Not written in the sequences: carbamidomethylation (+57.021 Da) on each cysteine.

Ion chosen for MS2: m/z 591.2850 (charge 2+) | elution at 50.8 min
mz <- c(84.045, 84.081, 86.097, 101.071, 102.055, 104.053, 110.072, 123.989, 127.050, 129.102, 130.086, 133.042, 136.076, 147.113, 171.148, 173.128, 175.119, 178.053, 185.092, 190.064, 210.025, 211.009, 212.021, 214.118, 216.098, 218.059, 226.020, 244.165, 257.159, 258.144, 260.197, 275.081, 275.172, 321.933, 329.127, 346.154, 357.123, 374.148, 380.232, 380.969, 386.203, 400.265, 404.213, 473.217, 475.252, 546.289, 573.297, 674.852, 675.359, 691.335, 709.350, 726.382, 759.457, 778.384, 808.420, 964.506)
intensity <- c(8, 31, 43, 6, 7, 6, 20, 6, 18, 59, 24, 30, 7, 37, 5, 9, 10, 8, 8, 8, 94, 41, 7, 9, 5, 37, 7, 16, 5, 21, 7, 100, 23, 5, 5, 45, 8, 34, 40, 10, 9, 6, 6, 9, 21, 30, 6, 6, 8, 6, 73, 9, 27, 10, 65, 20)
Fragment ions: y1+ +K 147.113, y2+ +Q 275.172, y3+ +E 404.213, y4+ +A 475.252, y5+ +A 546.289, y6+ +Y 709.350, y7+ +V 808.420, y9+ +GV 964.506, b2+ +CG 218.059, b3+ +G 275.081, b4+ +V 374.148, b5+ +V 473.217, y1-H2O+ 129.102, y1-NH3+ 130.086, y2-H2O+ 257.159, y2-NH3+ 258.144, y3-H2O+ 386.203, y6-H2O+ 691.335, a1+ 133.042, a2+ 190.064, a4+ 346.154, internal GGV 214.118, E-H2O immonium 84.045, K-NH3 immonium 84.081, Q immonium 101.071, E immonium 102.055, Y immonium 136.076
Suggested sequence: CGGVVYAAEQK
ID confidence: very high, 99%
Modifications: only the fixed ones | Formula: C50H80N14O17S | Share of listed intensity explained: 62% | Bonds covered: 9 of 10 | From protein: Muscle LIM protein Mlp84B (Mlp84B, Q24400) | Residues: 225-235 | Precursor neutral mass: 1180.555 Da | Residues the ladder does not order: C1-G2

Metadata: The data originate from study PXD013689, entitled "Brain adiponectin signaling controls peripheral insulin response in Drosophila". Organism: Drosophila melanogaster. Recorded for this sample: material: whole larvae lysate; extract: anti-Myc immunoprecipitation. The proteins were cleaved with trypsin. Mass spectrometer used: Q Exactive.